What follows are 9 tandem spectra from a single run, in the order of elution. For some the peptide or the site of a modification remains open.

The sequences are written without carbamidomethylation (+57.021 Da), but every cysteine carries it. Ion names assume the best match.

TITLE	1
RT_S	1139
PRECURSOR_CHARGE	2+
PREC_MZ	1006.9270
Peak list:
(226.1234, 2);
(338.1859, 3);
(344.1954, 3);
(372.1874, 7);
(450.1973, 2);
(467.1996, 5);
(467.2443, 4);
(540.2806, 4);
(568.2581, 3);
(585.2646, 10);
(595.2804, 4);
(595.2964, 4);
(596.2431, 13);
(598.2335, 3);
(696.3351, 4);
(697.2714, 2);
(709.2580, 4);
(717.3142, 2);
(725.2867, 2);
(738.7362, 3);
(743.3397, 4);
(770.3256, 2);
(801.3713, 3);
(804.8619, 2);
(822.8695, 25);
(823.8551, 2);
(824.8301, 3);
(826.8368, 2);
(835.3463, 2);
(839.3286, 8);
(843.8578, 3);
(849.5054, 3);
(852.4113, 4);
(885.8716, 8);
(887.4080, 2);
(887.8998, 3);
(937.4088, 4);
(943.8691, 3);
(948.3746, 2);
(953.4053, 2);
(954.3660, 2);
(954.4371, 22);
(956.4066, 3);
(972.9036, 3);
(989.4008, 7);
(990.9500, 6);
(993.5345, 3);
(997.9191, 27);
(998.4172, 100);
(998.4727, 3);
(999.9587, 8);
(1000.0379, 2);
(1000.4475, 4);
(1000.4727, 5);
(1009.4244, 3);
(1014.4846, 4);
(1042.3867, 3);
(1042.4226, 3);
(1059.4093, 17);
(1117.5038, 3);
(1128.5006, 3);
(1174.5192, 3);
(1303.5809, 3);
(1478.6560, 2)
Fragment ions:
  467.20 b4
  585.26 y5
  596.24 b5
  725.29 b6
  743.34 y7
  824.83 b15(2+)
  839.33 b7
  885.87 y16(2+)
  937.41 y9-NH3
  954.44 y9
  997.92 precursor-H2O(2+)
  998.42 precursor-NH3(2+)
  1042.39 b9-NH3
  1059.41 b9
  1117.50 y10
  1174.52 y11
Call: QNSHQ[Deamidated]ENGYPNSAYGMSK [high]
Mods: deamidation on Q5; Mass error: +3.2 ppm; Cleavages seen: 10 of 17; Neutral mass: 2011.839 Da; Order not shown by the fragments: Q1-N2, S3-H4, P10-N11, S12-A13, Y14-G15, M16-K18

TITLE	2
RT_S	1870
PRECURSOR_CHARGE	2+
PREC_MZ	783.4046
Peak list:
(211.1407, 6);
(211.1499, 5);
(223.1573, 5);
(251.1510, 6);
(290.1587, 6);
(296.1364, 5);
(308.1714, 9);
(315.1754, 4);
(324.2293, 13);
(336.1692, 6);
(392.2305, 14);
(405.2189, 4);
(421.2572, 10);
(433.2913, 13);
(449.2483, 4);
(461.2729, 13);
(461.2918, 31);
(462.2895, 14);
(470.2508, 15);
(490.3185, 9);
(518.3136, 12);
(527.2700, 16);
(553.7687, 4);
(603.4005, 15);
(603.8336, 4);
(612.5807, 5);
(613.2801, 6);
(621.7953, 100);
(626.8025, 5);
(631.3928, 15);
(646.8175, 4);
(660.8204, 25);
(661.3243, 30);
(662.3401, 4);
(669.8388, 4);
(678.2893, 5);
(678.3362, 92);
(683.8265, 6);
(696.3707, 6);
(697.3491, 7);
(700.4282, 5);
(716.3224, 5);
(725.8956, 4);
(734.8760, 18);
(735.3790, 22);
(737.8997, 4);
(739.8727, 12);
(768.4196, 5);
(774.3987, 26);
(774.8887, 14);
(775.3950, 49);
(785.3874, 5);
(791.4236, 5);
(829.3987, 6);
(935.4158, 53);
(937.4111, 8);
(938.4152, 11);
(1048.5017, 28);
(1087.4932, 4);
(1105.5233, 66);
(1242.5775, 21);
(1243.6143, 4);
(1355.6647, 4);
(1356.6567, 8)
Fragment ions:
  223.16 int(LH-CO)
  251.15 int(LH)
  296.14 int(HSA)
  308.17 int(LHG)
  315.18 y3-H2O
  324.23 b3
  421.26 int(ILHG)
  433.29 a4
  461.29 b4
  470.25 y4
  518.31 b5
  527.27 y5
  603.40 a6
  613.28 y11-NH3(2+)
  621.80 y11(2+)
  631.39 b6
  678.34 y12(2+)
  734.88 y13(2+)
  735.38 y13(2+) iso1
  774.40 precursor-H2O(2+)
  774.89 precursor-NH3(2+)
  791.42 b7
  935.42 y8
  1048.50 y9
  1105.52 y10
  1242.58 y11
  1355.66 y12
Call: PILHGLCTFGHSAR [very high]
Mods: only the fixed ones; Mass error: +0.9 ppm; Cleavages seen: 9 of 13; Neutral mass: 1564.795 Da; Order not shown by the fragments: T8-F9, H11-R14

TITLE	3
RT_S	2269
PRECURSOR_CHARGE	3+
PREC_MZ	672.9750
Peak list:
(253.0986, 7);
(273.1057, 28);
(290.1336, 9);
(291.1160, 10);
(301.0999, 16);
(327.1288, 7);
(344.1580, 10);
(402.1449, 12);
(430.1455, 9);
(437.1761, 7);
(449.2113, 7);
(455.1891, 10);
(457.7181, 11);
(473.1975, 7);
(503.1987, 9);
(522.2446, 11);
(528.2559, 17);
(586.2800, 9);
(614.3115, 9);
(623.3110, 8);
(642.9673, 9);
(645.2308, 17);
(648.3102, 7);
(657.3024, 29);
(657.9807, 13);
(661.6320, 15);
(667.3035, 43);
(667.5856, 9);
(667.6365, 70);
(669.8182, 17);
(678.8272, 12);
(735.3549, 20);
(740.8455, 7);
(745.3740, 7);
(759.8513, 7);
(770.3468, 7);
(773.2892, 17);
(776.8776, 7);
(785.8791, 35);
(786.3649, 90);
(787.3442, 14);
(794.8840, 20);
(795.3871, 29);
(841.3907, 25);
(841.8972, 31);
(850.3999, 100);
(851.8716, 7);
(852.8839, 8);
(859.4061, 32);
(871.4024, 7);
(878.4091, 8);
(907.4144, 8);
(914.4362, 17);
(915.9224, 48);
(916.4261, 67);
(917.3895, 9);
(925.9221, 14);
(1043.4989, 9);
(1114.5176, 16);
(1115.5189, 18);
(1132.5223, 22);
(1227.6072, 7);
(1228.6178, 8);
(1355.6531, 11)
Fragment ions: none
Call: unidentified
Neutral mass: 2015.903 Da

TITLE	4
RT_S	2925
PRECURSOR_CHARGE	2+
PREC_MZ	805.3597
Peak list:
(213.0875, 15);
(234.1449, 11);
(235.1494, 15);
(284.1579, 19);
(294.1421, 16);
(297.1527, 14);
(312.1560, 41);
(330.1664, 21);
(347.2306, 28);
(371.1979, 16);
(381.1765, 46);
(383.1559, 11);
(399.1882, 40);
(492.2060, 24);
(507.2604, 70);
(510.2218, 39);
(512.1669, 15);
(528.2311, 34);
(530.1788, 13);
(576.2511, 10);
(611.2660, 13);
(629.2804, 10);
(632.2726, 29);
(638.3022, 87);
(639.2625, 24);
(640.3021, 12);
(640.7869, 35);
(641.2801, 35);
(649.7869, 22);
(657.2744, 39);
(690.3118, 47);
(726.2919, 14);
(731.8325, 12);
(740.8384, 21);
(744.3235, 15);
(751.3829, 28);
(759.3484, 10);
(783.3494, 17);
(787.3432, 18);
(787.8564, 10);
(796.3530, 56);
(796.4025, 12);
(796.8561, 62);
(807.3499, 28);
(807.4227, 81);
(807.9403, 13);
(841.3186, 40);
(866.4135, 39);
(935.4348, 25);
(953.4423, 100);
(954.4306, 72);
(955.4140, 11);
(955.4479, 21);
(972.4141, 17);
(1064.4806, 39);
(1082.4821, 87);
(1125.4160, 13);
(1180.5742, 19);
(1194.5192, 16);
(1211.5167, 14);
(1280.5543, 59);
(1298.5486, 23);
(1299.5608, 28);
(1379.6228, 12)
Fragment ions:
  213.09 b2-H2O
  234.14 y2
  312.16 b3-H2O
  330.17 b3
  347.23 y3
  381.18 b4-H2O
  399.19 b4
  507.26 y4
  510.22 b5-H2O
  528.23 b5
  629.28 a6
  632.27 y11-NH3(2+)
  638.30 y5
  639.26 b6-H2O
  640.79 y11(2+)
  657.27 b6
  690.31 y12(2+)
  726.29 b7-H2O
  731.83 y13-H2O(2+)
  740.84 y13(2+)
  751.38 y6
  796.35 precursor-H2O(2+)
  796.86 precursor-H2O(2+) iso1
  841.32 b8-H2O
  866.41 y7
  935.43 y8-H2O
  953.44 y8
  972.41 b9
  1064.48 y9-H2O
  1082.48 y9
  1280.55 y11
  1379.62 y12
Call: ETVS[Dehydrated]EESDIMCLSK [high]
Mods: dehydration on S4; Mass error: +2.3 ppm; Cleavages seen: 12 of 13; Neutral mass: 1608.705 Da; Order not shown by the fragments: S13-K14

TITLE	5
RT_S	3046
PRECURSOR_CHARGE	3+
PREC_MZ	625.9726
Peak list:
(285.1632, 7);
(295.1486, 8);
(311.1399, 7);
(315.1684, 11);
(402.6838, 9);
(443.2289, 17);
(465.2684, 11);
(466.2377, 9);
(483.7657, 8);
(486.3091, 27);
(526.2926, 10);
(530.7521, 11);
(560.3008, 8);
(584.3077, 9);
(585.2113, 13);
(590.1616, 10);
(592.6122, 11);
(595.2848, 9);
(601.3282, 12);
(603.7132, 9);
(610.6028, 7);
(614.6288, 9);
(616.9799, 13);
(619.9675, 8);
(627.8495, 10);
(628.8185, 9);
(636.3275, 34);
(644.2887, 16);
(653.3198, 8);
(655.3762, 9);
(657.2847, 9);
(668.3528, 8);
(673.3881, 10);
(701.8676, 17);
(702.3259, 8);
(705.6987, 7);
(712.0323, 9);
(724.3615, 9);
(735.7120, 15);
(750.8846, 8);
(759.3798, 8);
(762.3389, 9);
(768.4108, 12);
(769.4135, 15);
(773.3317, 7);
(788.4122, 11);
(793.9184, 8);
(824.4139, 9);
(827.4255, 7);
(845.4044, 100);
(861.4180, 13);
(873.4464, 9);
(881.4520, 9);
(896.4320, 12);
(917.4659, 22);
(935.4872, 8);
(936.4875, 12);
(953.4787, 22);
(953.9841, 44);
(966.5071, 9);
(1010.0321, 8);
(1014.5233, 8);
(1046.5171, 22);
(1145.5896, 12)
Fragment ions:
  315.17 y3-H2O
  443.23 y4-H2O
  560.30 y5
  585.21 b6-H2O
  619.97 precursor-H2O(3+)
  655.38 y6-H2O
  673.39 y6
  701.87 y12(2+)
  759.38 y13(2+)
  788.41 y7
  845.40 y15(2+)
  917.47 y8-H2O
  935.49 y8
  1046.52 y9
  1145.59 y10
Call: SVGDDEKVE[Dehydrated]FDIVQGEK [moderate]; or SVGDDEKVEFDIVQGE[Dehydrated]K [very low]; or SVGDDEKVEFD[Dehydrated]IVQGEK [very low]
The peaks do not settle the modification site.
Neutral mass: 1874.896 Da

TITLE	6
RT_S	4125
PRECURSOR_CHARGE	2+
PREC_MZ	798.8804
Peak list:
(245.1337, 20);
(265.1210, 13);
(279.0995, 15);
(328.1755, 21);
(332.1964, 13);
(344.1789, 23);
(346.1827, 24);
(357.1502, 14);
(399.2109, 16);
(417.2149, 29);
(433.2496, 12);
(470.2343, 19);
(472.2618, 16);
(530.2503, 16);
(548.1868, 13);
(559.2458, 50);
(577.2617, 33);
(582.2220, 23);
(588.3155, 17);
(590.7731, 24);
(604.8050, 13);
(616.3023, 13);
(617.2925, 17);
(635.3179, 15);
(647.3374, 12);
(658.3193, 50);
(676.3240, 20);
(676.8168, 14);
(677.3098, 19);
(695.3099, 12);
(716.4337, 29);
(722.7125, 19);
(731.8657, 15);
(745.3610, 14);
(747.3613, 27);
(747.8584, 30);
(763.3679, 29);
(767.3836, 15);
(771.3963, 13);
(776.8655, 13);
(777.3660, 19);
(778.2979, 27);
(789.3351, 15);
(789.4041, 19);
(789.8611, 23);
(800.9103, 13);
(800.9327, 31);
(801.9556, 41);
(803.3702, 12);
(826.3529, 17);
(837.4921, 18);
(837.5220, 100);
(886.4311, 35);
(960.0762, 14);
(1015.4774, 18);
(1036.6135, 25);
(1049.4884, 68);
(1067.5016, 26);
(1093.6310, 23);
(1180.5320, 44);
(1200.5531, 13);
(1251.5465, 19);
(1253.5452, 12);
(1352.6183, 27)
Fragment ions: none
Call: unassigned
Neutral mass: 1595.746 Da

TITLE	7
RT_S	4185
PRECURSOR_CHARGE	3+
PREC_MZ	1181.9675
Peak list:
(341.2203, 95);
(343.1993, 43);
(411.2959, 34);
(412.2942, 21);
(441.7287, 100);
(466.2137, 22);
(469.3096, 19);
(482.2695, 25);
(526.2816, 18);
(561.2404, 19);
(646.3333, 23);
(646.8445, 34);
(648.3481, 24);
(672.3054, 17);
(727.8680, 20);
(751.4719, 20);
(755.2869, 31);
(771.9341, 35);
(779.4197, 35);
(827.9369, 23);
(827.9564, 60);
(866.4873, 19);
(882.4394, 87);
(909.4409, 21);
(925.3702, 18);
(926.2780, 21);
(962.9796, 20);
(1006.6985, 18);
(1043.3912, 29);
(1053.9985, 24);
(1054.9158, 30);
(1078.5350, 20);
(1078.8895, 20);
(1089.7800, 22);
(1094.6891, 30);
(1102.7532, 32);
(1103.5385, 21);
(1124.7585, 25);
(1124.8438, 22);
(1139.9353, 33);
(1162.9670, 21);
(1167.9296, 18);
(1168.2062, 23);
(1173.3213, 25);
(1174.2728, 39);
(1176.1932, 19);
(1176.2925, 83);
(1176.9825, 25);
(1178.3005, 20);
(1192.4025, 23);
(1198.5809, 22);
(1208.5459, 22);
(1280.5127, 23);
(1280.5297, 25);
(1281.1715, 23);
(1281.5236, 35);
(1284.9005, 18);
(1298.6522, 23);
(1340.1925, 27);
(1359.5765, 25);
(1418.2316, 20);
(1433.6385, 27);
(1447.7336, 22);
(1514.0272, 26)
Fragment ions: none
Call: no confident match
Neutral mass: 3542.881 Da

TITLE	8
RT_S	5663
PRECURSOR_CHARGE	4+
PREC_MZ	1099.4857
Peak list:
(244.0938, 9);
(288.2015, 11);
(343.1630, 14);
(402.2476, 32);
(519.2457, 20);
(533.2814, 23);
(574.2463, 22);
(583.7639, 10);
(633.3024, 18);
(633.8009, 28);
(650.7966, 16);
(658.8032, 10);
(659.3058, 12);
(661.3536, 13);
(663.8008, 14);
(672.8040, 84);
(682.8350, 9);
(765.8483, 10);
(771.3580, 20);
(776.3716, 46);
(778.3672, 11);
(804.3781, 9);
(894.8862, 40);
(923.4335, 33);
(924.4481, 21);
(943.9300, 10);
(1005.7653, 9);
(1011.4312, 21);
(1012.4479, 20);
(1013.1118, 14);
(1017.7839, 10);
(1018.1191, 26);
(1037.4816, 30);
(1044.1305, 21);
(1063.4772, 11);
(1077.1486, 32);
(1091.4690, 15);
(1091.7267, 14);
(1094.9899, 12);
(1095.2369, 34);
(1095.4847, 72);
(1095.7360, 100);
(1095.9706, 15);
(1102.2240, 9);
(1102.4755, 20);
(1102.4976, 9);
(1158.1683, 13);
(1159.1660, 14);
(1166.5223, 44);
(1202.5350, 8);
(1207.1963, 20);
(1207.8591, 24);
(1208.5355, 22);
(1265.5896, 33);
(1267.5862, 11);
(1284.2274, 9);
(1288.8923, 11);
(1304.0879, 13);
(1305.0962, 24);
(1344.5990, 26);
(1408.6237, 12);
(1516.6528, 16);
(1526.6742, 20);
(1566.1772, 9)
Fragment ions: none
Call: none found
Neutral mass: 4393.914 Da

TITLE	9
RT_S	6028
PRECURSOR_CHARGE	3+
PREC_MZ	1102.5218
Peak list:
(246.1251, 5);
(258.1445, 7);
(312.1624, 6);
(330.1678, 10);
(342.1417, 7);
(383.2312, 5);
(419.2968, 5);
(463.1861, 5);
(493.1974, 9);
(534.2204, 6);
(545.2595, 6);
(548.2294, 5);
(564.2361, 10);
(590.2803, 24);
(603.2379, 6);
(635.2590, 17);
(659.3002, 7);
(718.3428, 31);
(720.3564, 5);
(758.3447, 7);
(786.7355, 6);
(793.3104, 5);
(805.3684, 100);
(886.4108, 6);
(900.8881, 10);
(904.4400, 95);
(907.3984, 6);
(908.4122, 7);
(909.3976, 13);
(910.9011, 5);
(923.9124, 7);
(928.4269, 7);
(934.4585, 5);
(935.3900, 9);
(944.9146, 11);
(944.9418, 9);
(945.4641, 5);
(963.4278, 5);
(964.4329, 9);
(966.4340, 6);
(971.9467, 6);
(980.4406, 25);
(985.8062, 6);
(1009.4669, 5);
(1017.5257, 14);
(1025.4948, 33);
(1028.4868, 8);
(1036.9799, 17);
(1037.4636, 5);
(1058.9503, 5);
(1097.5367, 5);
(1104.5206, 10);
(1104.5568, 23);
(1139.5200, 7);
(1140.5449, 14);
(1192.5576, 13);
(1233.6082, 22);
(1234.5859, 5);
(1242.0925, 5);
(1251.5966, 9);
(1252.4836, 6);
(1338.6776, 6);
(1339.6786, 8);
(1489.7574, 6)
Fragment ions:
  258.14 y2-NH3
  330.17 b3
  463.19 int(DFEA)
  493.20 int(TDFE)
  545.26 b5
  590.28 y5
  659.30 b6
  718.34 y6
  805.37 y7
  904.44 y8
  908.41 b9-H2O
  909.40 b9-NH3
  1017.53 y9
  1025.49 b10
  1104.56 y10
  1233.61 y11
Call: TLDTNND[Dehydrated]GLVNWTDFEAAIESIVSQEDAQK [very low]
Neutral mass: 3304.544 Da

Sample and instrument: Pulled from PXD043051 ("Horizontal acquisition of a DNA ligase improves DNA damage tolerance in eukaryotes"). The sample under study is from Adineta vaga. Sample conditions: material: whole animal soluble protein extract. The sample was digested using trypsin. Mass spectrometer used: timsTOF Pro.